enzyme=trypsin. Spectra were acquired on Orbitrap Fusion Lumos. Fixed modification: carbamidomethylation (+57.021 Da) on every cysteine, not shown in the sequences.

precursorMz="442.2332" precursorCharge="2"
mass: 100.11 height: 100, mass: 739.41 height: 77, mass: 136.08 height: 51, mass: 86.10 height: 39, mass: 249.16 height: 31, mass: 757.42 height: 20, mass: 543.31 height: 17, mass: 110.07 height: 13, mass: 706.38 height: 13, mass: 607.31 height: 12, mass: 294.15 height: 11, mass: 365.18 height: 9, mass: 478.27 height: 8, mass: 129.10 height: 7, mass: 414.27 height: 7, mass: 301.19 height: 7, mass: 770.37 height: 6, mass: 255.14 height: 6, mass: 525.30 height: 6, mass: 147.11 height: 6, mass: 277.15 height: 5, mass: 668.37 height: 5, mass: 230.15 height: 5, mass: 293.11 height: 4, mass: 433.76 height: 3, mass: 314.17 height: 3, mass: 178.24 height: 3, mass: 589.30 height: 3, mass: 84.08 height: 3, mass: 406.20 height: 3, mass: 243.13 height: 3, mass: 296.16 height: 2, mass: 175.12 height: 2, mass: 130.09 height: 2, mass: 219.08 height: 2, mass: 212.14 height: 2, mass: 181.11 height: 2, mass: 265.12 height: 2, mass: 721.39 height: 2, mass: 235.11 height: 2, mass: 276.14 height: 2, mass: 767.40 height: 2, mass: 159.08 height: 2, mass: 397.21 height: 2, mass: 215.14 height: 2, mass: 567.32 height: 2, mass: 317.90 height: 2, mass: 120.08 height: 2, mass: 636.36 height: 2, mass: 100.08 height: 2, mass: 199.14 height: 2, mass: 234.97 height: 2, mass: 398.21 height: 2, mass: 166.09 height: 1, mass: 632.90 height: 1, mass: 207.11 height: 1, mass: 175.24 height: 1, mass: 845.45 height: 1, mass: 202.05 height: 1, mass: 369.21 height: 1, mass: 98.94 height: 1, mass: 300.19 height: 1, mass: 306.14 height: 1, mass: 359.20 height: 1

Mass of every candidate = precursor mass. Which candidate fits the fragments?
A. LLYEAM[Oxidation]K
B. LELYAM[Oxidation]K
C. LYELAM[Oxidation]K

Answer: C
Match counts for b and y ions: 4 for A, 5 for B and 8 for C.

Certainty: near certain
Fragment annotation:
- 84.08: Imm-K-NH3
- 86.10: Imm-L/I
- 129.10: y(1)-H2O
- 130.09: y(1)-NH3
- 136.08: Imm-Y
- 147.11: y(1)
- 230.15: y(2)-CH4SO
- 249.16: a(2)
- 276.14: y(2)-H2O
- 277.15: b(2)
- 294.15: y(2)
- 296.16: internal-ELA-H2O
- 301.19: y(3)-CH4SO
- 314.17: internal-ELA
- 365.18: y(3)
- 406.20: b(3)
- 414.27: y(4)-CH4SO
- 478.27: y(4)
- 543.31: y(5)-CH4SO
- 589.30: y(5)-H2O
- 607.31: y(5)
- 706.38: y(6)-CH4SO
- 770.37: y(6)